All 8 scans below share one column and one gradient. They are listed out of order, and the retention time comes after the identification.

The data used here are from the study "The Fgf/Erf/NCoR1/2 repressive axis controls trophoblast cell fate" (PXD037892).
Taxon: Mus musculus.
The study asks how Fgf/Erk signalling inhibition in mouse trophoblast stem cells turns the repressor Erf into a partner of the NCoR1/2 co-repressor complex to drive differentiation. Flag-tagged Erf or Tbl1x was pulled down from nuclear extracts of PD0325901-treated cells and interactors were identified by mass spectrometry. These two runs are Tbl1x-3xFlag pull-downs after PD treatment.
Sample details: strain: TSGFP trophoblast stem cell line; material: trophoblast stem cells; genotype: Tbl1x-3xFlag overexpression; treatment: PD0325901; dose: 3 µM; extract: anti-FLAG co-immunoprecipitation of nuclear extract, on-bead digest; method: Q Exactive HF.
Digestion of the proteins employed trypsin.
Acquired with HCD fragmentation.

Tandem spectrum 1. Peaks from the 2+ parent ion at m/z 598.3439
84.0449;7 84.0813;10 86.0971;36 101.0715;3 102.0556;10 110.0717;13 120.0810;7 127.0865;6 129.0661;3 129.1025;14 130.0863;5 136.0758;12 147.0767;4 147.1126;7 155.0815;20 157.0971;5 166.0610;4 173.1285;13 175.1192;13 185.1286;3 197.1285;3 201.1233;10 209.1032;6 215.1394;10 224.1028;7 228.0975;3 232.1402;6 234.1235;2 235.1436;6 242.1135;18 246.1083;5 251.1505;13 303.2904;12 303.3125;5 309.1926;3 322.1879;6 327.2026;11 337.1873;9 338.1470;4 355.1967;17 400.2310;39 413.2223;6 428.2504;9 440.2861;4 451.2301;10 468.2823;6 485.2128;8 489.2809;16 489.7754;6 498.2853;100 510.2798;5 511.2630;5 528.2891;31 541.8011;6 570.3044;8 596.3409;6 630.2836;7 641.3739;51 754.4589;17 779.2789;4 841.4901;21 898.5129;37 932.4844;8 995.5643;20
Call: LSPGSIIQPQR
Estimated confidence: very strong
Fragment ions: 84.0449 Imm-Q-NH3 | 86.0971 Imm-L/I | 101.0715 Imm-Q | 127.0865 internal PG-CO | 155.0815 internal PG | 173.1285 a(2) | 175.1192 y(1) | 201.1233 b(2) | 224.1028 internal SPG-H2O | 242.1135 internal SPG | 327.2026 a(4) | 337.1873 b(4)-H2O | 355.1967 b(4) | 400.2310 y(3) | 468.2823 internal PGSII | 489.2809 y(9)-H2O++ | 489.7754 y(9)-NH3++ | 498.2853 y(9)++ | 510.2798 y(4)-H2O | 511.2630 y(4)-NH3 | 528.2891 y(4) | 541.8011 y(10)++ | 596.3409 internal PGSIIQ | 641.3739 y(5) | 754.4589 y(6) | 841.4901 y(7) | 898.5129 y(8) | 995.5643 y(9)
Eluted at 83.3 min

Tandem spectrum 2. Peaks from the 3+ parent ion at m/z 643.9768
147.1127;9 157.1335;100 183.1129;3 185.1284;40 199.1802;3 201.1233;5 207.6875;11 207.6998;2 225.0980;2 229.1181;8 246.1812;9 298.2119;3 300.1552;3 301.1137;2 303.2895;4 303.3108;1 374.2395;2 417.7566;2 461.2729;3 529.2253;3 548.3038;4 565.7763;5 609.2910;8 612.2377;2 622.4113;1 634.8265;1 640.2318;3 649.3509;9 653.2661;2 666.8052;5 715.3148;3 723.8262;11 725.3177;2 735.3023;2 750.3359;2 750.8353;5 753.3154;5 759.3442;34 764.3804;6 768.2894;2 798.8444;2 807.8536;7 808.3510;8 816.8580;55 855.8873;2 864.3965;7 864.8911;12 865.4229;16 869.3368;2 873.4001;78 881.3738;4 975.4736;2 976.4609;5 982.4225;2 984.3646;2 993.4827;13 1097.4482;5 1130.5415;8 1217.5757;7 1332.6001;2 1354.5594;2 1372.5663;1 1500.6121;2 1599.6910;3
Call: AILDANDSHQTDTSSQVK
Estimated confidence: very strong
Fragment ions: 147.1127 y(1) | 157.1335 a(2) | 185.1284 b(2) | 201.1233 internal LD-CO | 225.0980 internal SH | 229.1181 internal LD | 246.1812 y(2) | 298.2119 b(3) | 300.1552 internal LDA | 301.1137 internal DAN | 374.2395 y(3) | 461.2729 y(4) | 548.3038 y(5) | 565.7763 y(10)++ | 609.2910 y(11)++ | 649.3509 y(6) | 666.8052 y(12)++ | 715.3148 y(13)-NH3++ | 723.8262 y(13)++ | 750.3359 y(14)-H2O++ | 750.8353 y(14)-NH3++ | 759.3442 y(14)++ | 764.3804 y(7) | 807.8536 y(15)-H2O++ | 808.3510 y(15)-NH3++ | 816.8580 y(15)++ | 864.3965 y(16)-H2O++ | 864.8911 y(16)-NH3++ | 865.4229 y(8) | 873.4001 y(16)++ | 975.4736 y(9)-H2O | 976.4609 y(9)-NH3 | 993.4827 y(9) | 1130.5415 y(10) | 1217.5757 y(11) | 1332.6001 y(12)
Eluted at 52.0 min

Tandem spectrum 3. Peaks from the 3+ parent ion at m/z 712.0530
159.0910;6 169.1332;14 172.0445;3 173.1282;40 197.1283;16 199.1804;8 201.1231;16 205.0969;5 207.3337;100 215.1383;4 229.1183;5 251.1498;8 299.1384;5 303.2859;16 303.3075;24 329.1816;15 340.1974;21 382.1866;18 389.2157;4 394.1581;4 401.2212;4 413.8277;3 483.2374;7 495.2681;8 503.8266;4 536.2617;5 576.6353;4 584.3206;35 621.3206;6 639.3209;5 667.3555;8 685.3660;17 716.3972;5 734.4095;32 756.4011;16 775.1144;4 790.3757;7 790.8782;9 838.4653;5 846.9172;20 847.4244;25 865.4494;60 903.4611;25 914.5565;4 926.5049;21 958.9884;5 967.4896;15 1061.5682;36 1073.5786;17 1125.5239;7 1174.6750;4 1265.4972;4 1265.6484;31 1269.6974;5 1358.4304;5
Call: KYETVIMPVFGIATPFHIA
Estimated confidence: very strong
Fragment ions: 169.1332 internal PV-CO | 173.1282 internal TV-CO | 197.1283 internal PV | 201.1231 internal TV | 205.0969 internal FG | 251.1498 internal HI | 340.1974 y(3) | 382.1866 internal PFH | 389.2157 internal FGIA | 394.1581 internal YET | 401.2212 internal PVFG | 483.2374 internal TPFH | 495.2681 internal PFHI | 584.3206 y(5) | 621.3206 b(5) | 667.3555 y(6)-H2O | 685.3660 y(6) | 716.3972 b(6)-H2O | 734.4095 b(6) | 756.4011 y(7) | 865.4494 b(7) | 926.5049 y(9) | 1061.5682 b(9) | 1073.5786 y(10) | 1265.6484 b(11) | 1269.6974 y(12)
Eluted at 172.5 min

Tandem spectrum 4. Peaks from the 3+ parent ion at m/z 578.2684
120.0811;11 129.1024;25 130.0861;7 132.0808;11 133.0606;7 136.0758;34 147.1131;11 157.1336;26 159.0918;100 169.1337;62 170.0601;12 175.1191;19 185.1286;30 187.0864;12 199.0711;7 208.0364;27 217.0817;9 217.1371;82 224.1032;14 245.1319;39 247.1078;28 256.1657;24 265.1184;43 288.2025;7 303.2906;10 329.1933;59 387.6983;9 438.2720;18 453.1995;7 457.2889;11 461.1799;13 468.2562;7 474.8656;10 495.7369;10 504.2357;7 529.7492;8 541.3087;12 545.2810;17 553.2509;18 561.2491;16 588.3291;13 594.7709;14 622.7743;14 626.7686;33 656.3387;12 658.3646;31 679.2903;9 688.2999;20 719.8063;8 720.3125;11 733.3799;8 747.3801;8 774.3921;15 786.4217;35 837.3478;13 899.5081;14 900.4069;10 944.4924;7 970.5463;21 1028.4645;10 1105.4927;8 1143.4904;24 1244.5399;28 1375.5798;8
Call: IMIMTDQDQ(+0.98)DGSHIK
Estimated confidence: strong
Fragment ions: 129.1024 y(1)-H2O | 130.0861 y(1)-NH3 | 147.1131 y(1) | 217.1371 a(2) | 245.1319 b(2) | 541.3087 y(5) | 622.7743 y(11)++ | 656.3387 y(6) | 679.2903 y(12)-H2O++ | 688.2999 y(12)++ | 900.4069 y(8) | 1028.4645 y(9) | 1143.4904 y(10) | 1244.5399 y(11) | 1375.5798 y(12)
Eluted at 77.9 min

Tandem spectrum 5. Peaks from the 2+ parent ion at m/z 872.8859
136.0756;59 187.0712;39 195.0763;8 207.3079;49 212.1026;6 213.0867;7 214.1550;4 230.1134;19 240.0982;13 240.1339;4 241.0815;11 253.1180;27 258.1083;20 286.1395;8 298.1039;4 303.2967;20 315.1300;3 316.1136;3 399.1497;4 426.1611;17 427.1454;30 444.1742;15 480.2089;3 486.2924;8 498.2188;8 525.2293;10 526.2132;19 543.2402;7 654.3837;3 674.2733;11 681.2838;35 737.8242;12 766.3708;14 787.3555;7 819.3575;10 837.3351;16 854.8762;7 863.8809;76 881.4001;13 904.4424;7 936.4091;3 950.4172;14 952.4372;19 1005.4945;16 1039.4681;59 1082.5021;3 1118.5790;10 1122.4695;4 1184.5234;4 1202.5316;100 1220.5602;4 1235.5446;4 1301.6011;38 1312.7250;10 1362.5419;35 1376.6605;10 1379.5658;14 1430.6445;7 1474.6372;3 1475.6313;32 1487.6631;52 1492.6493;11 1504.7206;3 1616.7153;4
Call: QEGEVYSADREDLYA
Estimated confidence: very strong
Fragment ions: 136.0756 Imm-Y | 187.0712 internal EG | 230.1134 a(2) | 240.0982 b(2)-H2O | 241.0815 b(2)-NH3 | 253.1180 y(2) | 258.1083 b(2) | 286.1395 internal GEV | 298.1039 b(3)-NH3 | 315.1300 b(3) | 316.1136 internal EGE | 426.1611 b(4)-H2O | 427.1454 b(4)-NH3 | 444.1742 b(4) | 525.2293 b(5)-H2O | 526.2132 b(5)-NH3 | 543.2402 b(5) | 681.2838 b(12)-H2O++ | 737.8242 b(13)-H2O++ | 766.3708 y(6) | 819.3575 b(14)-H2O++ | 863.8809 parent-H2O++ | 881.4001 y(7) | 952.4372 y(8) | 1039.4681 y(9) | 1184.5234 y(10)-H2O | 1202.5316 y(10) | 1301.6011 y(11) | 1362.5419 b(12)-NH3 | 1379.5658 b(12) | 1430.6445 y(12) | 1474.6372 b(13)-H2O | 1475.6313 b(13)-NH3 | 1487.6631 y(13) | 1492.6493 b(13) | 1616.7153 y(14)
Eluted at 94.2 min

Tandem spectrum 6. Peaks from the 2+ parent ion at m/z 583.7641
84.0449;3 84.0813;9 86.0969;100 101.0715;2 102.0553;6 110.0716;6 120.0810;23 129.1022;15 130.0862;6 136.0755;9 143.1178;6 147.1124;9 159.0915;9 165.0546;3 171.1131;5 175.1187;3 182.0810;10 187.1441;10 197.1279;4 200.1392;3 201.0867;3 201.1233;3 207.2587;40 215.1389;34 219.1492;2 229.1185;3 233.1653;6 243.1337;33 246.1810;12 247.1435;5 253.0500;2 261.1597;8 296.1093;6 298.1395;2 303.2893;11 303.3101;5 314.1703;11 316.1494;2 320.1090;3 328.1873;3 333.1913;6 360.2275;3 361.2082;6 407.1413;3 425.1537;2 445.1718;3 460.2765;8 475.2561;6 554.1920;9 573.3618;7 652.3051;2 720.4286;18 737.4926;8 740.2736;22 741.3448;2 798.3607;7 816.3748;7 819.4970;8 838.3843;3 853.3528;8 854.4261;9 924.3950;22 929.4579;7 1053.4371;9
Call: IEAIWEEC(+45.99)K
Estimated confidence: very strong
Fragment ions: 84.0449 Imm-E-H2O | 84.0813 Imm-K-NH3 | 86.0969 Imm-L/I | 102.0553 Imm-E | 129.1022 y(1)-H2O | 130.0862 y(1)-NH3 | 147.1124 y(1) | 159.0915 Imm-W | 201.0867 internal EA | 215.1389 a(2) | 243.1337 b(2) | 296.1093 y(2) | 314.1703 b(3) | 407.1413 y(3)-H2O | 425.1537 y(3) | 445.1718 internal WEE | 554.1920 y(4) | 740.2736 y(5) | 853.3528 y(6) | 924.3950 y(7) | 1053.4371 y(8)
Eluted at 133.6 min

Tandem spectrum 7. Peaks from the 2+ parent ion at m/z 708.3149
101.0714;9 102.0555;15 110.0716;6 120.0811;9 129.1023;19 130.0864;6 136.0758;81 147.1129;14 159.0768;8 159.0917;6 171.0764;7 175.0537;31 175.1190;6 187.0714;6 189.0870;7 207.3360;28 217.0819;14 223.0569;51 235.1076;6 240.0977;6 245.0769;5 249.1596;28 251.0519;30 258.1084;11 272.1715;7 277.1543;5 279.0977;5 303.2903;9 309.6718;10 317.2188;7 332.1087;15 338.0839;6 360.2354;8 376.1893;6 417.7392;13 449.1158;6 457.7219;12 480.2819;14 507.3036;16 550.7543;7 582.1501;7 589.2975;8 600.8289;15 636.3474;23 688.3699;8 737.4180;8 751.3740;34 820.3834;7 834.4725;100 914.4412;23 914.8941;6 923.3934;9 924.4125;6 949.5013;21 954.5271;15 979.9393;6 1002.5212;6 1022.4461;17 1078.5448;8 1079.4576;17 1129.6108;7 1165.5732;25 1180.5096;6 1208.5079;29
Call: TC(+45.99)SEDPGSIYAVK
Estimated confidence: very strong
Fragment ions: 102.0555 Imm-E | 129.1023 y(1)-H2O | 130.0864 y(1)-NH3 | 136.0758 Imm-Y | 147.1129 y(1) | 189.0870 internal SE-CO | 217.0819 internal SE | 223.0569 a(2) | 235.1076 internal YA | 245.0769 internal ED | 249.1596 internal IY-CO | 251.0519 b(2) | 277.1543 internal IY | 317.2188 y(3) | 332.1087 internal SED | 338.0839 b(3) | 417.7392 y(8)++ | 449.1158 b(4)-H2O | 480.2819 y(4) | 582.1501 b(5) | 589.2975 internal PGSIYA | 737.4180 y(7) | 834.4725 y(8) | 949.5013 y(9) | 1078.5448 y(10) | 1165.5732 y(11)
Eluted at 93.1 min

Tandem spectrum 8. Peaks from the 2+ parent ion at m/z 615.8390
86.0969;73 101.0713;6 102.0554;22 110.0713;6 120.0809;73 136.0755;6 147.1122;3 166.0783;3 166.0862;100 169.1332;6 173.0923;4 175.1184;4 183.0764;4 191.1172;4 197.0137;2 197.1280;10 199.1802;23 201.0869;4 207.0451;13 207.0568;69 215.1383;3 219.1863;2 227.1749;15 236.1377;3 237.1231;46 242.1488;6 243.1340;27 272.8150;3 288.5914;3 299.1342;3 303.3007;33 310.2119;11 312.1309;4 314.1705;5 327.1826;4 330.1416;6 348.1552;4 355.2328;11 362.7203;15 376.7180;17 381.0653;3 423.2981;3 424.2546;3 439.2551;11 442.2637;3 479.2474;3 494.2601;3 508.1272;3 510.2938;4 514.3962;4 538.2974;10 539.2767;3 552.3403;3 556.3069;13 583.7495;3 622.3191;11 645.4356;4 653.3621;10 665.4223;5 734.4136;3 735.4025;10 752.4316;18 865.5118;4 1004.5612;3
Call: LLQSNPVLEAF
Estimated confidence: very strong
Fragment ions: 86.0969 Imm-L/I | 101.0713 Imm-Q | 102.0554 Imm-E | 120.0809 Imm-F | 166.0862 y(1) | 169.1332 internal PV-CO | 173.0923 internal EA-CO | 183.0764 internal EA-H2O | 197.1280 internal PV | 199.1802 a(2) | 201.0869 internal EA | 215.1383 internal LE-CO | 227.1749 b(2) | 237.1231 y(2) | 242.1488 internal LQ | 243.1340 internal LE | 299.1342 internal SNP | 310.2119 internal PVL | 312.1309 internal QSN-H2O | 314.1705 internal LEA | 330.1416 internal QSN | 348.1552 y(3)-H2O | 355.2328 b(3) | 424.2546 b(4)-H2O | 439.2551 internal PVLE | 442.2637 b(4) | 479.2474 y(4) | 510.2938 internal PVLEA | 538.2974 b(5)-H2O | 539.2767 b(5)-NH3 | 556.3069 b(5) | 653.3621 b(6) | 734.4136 b(7)-H2O | 735.4025 b(7)-NH3 | 752.4316 b(7) | 865.5118 b(8)
Eluted at 164.9 min